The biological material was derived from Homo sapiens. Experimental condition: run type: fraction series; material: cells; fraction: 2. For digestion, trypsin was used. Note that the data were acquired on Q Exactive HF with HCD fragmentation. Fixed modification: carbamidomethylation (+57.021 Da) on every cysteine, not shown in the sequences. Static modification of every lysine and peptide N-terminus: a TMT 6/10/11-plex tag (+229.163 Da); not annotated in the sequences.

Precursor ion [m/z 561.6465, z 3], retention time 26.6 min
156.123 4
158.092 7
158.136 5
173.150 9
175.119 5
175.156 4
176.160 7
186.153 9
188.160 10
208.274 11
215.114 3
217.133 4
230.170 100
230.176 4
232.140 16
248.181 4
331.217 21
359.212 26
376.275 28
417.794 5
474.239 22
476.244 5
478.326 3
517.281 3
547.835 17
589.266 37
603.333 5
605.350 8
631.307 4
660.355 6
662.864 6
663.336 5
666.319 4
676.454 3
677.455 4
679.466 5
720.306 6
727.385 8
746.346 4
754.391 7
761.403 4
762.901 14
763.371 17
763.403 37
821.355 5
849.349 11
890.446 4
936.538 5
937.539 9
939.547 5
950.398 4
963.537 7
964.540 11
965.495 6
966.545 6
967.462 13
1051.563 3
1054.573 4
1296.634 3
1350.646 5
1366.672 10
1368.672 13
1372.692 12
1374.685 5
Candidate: EDDMETKK (99%)
Elemental formula: C63[13C]12H126N13[15N]3O24S | Error: +0.7 ppm | Cleavages seen: 7 of 7 | Species: Homo sapiens | Observed mass: 1681.918 Da | Order not shown by the fragments: none
Peak assignments:
156.123 4 ?
158.092 7 ?
158.136 5 ?
173.150 9 ?
175.119 5 ?
175.156 4 ?
176.160 7 ?
186.153 9 ?
188.160 10 ?
208.274 11 ?
215.114 3 ?
217.133 4 ?
230.170 100 tag ion
230.176 4 ?
232.140 16 ?
248.181 4 ?
331.217 21 a1
359.212 26 b1
376.275 28 y1
417.794 5 y3++
474.239 22 b2
476.244 5 ?
478.326 3 ?
517.281 3 ?
547.835 17 y5++
589.266 37 b3
603.333 5 ?
605.350 8 y6++
631.307 4 ?
660.355 6 ?
662.864 6 y7++
663.336 5 ?
666.319 4 ?
676.454 3 ?
677.455 4 ?
679.466 5 ?
720.306 6 b4
727.385 8 ?
746.346 4 ?
754.391 7 ?
761.403 4 ?
762.901 14 ?
763.371 17 ?
763.403 37 ?
821.355 5 a5
849.349 11 b5
890.446 4 ?
936.538 5 ?
937.539 9 ?
939.547 5 ?
950.398 4 b6
963.537 7 ?
964.540 11 ?
965.495 6 ?
966.545 6 ?
967.462 13 ?
1051.563 3 ?
1054.573 4 ?
1296.634 3 ?
1350.646 5 ?
1366.672 10 ?
1368.672 13 ?
1372.692 12 ?
1374.685 5 ?
Probable co-eluting peptide: EPFGTEGR/2 at m/z 561.29, with y1 175.119, y2 232.140, b3 603.333, b4 660.355, y6 666.319, b5 761.403, y7 763.371, b6 890.446